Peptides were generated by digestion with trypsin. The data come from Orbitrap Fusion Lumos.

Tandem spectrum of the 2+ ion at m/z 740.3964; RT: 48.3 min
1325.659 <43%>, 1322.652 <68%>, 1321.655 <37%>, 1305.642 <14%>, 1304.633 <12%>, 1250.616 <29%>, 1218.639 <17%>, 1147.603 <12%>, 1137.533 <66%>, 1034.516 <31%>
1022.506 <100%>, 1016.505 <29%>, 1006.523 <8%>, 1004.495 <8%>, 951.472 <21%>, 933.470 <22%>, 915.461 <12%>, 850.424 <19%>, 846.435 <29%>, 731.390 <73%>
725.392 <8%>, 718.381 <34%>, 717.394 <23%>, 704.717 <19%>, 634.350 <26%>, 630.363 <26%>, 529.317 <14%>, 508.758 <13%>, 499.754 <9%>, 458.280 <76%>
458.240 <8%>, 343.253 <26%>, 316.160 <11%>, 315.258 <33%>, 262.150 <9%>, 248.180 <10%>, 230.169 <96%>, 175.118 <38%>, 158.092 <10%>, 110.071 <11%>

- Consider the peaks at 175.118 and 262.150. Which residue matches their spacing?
  The spacing comes out at 87.032. That corresponds to serine (S), residue mass 87.032.

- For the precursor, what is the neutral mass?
  A neutral mass of 1478.778 Da follows from (m/z − 1.00728) × 2.

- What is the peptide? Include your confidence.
    [+229.1629]-IDATSESTLASR 0.99

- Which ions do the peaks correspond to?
  158.092 → y1-NH3
175.118 → y1
230.169 → intact tag
262.150 → y2
315.258 → a1
316.160 → y3-NH3
343.253 → b1
458.280 → b2
529.317 → b3
630.363 → b4
634.350 → y6
717.394 → b5
731.390 → parent-H2O++
846.435 → b6
850.424 → y8
915.461 → b7-H2O
933.470 → b7
951.472 → y9
1004.495 → y10-H2O
1006.523 → a8
1016.505 → b8-H2O
1022.506 → y10
1034.516 → b8
1137.533 → y11
1147.603 → b9
1218.639 → b10

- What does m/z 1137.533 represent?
  m/z 1137.533 is due to y11, that is, the last 11 residues (DATSESTLASR), charge 1+.

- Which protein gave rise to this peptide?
  Protein disulfide-isomerase (PDIA4, A0ABI8A4T8), residues 270 to 281.

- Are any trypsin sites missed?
  There are none.